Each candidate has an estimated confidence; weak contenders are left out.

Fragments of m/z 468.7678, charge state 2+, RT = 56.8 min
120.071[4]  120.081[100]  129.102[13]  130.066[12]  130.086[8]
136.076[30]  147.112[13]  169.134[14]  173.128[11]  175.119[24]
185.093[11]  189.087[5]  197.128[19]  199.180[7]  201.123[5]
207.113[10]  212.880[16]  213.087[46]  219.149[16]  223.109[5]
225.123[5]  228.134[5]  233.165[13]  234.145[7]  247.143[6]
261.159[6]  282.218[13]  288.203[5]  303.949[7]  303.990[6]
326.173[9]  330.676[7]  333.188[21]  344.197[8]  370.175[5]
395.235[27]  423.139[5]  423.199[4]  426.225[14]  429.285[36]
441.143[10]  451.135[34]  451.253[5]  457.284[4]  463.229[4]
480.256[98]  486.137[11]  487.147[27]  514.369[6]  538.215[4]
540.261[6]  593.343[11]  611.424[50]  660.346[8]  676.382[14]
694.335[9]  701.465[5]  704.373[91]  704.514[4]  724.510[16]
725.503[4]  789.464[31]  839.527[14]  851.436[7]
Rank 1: FIT[Dehydrated]IFGTR
Match confidence: 90%
Runners-up: none in contention
Theoretical neutral mass: 935.5229 Da | Bonds covered: 6 of 7 | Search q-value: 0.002 | Protein: Annexin A5 (ANXA5, P08758) | Location: 194-201 | Order not shown by the fragments: G6-T7
Ion assignments: 175.119 y1; 333.188 y3; 480.256 y4; 593.343 y5; 676.382 y6; 789.464 y7; 395.235 y7^2; 261.159 b2; 344.197 b3; 457.284 b4; 463.229 y4-NH3; 233.165 a2; 429.285 a4; 120.081 immonium F

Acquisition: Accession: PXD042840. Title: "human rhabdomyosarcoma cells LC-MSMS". The sample originates from Homo sapiens. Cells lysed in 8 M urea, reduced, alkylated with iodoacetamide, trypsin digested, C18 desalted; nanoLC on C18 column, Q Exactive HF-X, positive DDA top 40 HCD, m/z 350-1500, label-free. Enzymatic digestion was performed using trypsin. Fragmentation used: HCD.